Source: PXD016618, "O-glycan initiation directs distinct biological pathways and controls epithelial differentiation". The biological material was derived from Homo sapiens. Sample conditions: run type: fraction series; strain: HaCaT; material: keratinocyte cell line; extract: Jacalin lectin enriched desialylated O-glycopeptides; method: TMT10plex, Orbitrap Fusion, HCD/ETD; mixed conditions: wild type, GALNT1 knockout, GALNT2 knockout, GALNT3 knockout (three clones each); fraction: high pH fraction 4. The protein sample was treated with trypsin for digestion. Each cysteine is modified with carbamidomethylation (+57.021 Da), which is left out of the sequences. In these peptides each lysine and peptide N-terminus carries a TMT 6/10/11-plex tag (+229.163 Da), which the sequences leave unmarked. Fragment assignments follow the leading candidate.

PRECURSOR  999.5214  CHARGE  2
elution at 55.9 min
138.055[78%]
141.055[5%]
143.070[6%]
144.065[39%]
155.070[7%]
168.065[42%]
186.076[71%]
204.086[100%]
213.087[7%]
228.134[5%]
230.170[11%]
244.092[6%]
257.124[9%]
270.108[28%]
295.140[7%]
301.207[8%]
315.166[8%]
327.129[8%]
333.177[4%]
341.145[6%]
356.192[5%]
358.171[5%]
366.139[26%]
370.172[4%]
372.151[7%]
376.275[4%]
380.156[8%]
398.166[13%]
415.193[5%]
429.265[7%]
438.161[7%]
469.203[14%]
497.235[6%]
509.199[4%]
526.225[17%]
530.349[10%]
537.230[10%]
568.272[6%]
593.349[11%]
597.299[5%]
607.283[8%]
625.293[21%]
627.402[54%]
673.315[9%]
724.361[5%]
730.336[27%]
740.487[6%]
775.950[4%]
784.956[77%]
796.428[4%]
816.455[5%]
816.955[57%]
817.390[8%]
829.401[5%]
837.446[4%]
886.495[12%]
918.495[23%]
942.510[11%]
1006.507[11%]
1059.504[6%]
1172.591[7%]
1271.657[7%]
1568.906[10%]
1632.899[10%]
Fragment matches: 138.055: HexNAc fragment oxonium, 144.065: HexNAc fragment oxonium, 168.065: HexNAc-2H2O oxonium, 186.076: HexNAc-H2O oxonium, 204.086: HexNAc oxonium, 230.170: intact tag, 301.207: b1, 366.139: HexHexNAc oxonium, 376.275: y1, 429.265: b2, 530.349: y3, 627.402: y4, 740.487: y5, 816.955: Y0++, 918.495: Y1++, 942.510: b7-CH4SO, 1006.507: b7, 1632.899: Y0
Match: AQSM(ox)ETLPPGK and O-linked sugar of composition HexNAc1Hex1 (+365.132 Da), position not fixed by the fragments
Match probability: 90%
Measured neutral mass: 1997.028 Da